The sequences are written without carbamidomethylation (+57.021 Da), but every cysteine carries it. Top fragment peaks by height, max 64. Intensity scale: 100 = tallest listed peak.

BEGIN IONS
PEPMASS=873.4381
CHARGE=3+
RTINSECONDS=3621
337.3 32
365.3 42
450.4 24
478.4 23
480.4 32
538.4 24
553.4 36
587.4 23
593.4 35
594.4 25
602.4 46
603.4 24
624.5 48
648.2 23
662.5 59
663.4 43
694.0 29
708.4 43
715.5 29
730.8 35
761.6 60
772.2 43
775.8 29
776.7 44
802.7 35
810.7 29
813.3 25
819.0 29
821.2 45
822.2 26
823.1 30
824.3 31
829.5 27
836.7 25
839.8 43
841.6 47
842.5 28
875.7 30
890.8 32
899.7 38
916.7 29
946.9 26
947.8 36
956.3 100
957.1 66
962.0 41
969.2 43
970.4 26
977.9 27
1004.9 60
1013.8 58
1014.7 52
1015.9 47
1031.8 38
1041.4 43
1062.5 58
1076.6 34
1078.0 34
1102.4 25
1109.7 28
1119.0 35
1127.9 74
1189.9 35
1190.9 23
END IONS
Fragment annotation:
553.4 y(4)
624.5 y(5) +A
761.6 y(6) +H
1189.9 y(10)
899.7 y(16)^2
956.3 y(17)^2 +L
1013.8 y(18)^2 +D
1127.9 y(20)^2 +LD
365.3 b(4)
478.4 b(5) +L
593.4 b(6) +D
708.4 b(7) +D
1102.4 b(21)^2
450.4 a(5)
715.5 y(12)^2 or b(14)^2
772.2 y(13)^2 or b(15)^2
1076.6 b(11) or y(9)
1190.9 y(10) isotope
Candidate: AVGHLDDLPGTLSDLSDLHAHKLR plus a calcium ion in place of two protons (+37.947 Da), site not determined, probable, 90%

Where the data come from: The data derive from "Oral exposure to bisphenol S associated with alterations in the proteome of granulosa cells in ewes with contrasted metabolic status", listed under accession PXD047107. The sample was prepared from Ovis aries. Experimental condition: strain: Ile-de-France; material: granulosa cells from preovulatory follicles; fraction: gel band 1. Proteins were cut into peptides with trypsin. Instrument: LTQ Orbitrap Velos. Fragment tolerance: 0.5 m/z.